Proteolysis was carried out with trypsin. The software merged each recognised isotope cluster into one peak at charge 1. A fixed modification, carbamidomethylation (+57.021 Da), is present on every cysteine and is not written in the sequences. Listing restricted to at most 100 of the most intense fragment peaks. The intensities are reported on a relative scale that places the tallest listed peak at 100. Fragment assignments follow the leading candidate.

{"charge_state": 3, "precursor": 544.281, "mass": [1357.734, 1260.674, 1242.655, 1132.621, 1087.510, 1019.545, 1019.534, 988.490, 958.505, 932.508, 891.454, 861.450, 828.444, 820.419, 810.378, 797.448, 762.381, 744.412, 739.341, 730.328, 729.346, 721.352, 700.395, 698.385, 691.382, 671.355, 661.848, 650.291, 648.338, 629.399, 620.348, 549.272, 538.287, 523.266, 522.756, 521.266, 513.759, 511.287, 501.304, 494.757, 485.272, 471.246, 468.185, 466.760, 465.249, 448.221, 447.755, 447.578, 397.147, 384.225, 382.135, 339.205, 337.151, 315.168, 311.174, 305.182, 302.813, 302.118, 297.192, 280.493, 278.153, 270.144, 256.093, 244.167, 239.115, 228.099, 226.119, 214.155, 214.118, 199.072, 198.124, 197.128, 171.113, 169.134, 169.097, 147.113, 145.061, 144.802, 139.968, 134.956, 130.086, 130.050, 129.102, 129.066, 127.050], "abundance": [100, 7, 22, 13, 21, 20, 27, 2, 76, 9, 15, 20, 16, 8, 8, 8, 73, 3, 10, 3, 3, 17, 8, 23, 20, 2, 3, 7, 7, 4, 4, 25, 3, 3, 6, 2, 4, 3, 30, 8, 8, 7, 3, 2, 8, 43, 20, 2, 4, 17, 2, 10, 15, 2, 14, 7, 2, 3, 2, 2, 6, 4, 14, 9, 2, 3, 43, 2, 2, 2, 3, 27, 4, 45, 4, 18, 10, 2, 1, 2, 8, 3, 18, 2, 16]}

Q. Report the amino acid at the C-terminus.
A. Lysine, i.e. K.

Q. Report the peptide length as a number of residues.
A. A total of 16 residues.

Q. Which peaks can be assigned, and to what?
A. b2-H2O at 127.05, y1-H2O at 129.10, y1-NH3 at 130.09, b2 at 145.06, y1 at 147.11, b3-H2O at 256.09, y3 at 305.18, internal-PQI at 339.21, y9^2 at 466.76, y5 at 501.30, y6 at 629.40, y8-NH3 at 828.44, y9 at 932.51, y10 at 1019.53, y11 at 1132.62, y12 at 1260.67, y13 at 1357.73

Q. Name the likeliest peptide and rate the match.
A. GSEPQISSTDKPVSAK
Confidence: firm, 99%

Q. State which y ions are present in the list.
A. y1, y3, y5, y6, y9, y10, y11, y12 and y13.

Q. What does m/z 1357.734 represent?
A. Assignment for m/z 1357.734: y13, i.e. the last 13 residues (PQISSTDKPVSAK), charge 1+.